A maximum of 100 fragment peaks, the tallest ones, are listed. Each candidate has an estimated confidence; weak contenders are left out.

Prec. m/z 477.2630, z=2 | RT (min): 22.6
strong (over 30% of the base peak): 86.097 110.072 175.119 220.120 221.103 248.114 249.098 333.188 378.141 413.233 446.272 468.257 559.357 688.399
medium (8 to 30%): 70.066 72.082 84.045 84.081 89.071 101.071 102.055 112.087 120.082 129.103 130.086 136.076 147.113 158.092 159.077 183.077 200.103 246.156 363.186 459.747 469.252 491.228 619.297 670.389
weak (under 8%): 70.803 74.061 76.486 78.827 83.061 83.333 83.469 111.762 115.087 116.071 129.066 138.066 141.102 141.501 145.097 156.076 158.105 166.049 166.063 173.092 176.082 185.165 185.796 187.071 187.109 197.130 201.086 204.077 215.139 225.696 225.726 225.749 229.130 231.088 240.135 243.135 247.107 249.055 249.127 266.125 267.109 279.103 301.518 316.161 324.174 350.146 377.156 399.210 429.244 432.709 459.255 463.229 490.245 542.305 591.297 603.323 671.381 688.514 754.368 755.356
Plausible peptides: {"QHELLSAR": "99%"}
Mods: none
Monoisotopic mass: 952.5090 Da
Precursor mass error: +2.5 ppm
Matched intensity: 60%
Bond coverage: 7 of 7
Organism: Streptomyces peucetius
Neutral mass: 952.511 Da
Residues whose order the peaks leave open: none
Identified fragments:
imm E-H2O 84.045
imm L/I 86.097
a1+ 101.071
imm E 102.055
imm H 110.072
imm R-NH3 112.087
y1-NH3+ 158.092
SA internal 159.077
y1+ 175.119
EL-CO internal 215.139
y2-NH3+ 229.130
EL internal 243.135
y2+ 246.156
b2-H2O+ 248.114
b2-NH3+ 249.098
b2+ 266.125
HE internal 267.109
y3-NH3+ 316.161
y3+ 333.188
b3-H2O+ 377.156
b3-NH3+ 378.141
y7++ 413.233
y4-NH3+ 429.244
y4+ 446.272
prec-H2O++ 468.257
b4-H2O+ 490.245
b4-NH3+ 491.228
y5+ 559.357
b5-H2O+ 603.323
y6-H2O+ 670.389
y6+ 688.399

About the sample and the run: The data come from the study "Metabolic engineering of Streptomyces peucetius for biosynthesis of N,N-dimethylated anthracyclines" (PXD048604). Sampled organism(s): Streptomyces peucetius subsp. caesius. The digesting enzyme was trypsin. Instrument and fragmentation method: Q Exactive HF, HCD.